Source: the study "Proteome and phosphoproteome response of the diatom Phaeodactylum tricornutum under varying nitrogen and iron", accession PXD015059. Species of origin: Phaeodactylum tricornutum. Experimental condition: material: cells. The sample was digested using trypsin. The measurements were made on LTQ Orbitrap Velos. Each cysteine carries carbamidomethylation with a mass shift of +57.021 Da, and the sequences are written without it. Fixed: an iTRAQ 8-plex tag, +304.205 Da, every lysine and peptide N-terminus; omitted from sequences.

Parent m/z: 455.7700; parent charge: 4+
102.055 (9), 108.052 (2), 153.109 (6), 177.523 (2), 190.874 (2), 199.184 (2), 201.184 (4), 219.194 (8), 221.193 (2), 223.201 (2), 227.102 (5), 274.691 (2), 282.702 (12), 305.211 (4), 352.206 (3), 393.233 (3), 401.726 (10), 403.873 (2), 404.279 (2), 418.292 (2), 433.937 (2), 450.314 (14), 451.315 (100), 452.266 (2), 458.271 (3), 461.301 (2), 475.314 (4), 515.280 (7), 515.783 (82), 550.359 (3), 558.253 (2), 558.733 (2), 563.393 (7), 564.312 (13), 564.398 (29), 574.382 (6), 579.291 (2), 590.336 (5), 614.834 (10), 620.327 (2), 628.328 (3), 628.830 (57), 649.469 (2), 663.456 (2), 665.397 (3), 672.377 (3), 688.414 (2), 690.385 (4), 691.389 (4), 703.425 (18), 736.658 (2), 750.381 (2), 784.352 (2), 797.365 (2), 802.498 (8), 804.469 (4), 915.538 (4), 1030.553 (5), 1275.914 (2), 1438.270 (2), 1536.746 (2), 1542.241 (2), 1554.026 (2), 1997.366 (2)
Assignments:
451.315: y1 +K
564.398: y2 +L
282.702: y2²⁺
665.397: b3 +FVN
401.726: b4²⁺ +H
915.538: b5 +L
458.271: b5²⁺
1030.553: b6 +D
515.783: b6²⁺
564.312: b7²⁺ +P
628.830: b8²⁺ +E
620.327: b8-NH3²⁺
227.102: internal PE
102.055: E immonium
305.211: whole tag
Hits:
- FVNHLDPELK | 98%
Mods: only the fixed ones
Formula: C70[13C]14H134N20[15N]2O22
Calculated monoisotopic mass: 1819.0453 Da
Bond coverage: 7 of 9
Observed mass: 1819.051 Da
Order not fixed by the main ion series: F1-N3